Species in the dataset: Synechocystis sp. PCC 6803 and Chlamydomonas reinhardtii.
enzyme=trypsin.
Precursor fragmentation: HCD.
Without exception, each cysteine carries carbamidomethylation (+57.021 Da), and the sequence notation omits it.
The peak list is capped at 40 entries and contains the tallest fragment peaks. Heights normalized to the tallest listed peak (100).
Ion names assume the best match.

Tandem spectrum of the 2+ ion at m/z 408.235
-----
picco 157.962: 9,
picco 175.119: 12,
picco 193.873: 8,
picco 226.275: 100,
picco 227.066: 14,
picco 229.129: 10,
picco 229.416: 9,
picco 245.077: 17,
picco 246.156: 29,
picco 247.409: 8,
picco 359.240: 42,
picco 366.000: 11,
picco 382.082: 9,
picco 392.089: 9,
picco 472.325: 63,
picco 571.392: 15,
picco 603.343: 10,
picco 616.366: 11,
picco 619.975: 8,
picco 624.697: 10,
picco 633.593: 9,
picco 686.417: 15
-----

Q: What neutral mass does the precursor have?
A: Taking the proton mass 1.00728 off the m/z and then multiplying by 2 gives 814.455 Da.

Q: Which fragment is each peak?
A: 175.12 = y1, 246.16 = y2, 359.24 = y3, 472.33 = y4, 571.39 = y5, 686.42 = y6, 245.08 = b2, 229.13 = y2-NH3, 227.07 = b2-H2O

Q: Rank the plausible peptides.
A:
  EDVLLAR (99%)

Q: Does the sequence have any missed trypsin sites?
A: It has none.

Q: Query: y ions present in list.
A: y1, y2, y3, y4, y5 and y6.

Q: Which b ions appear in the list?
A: b2.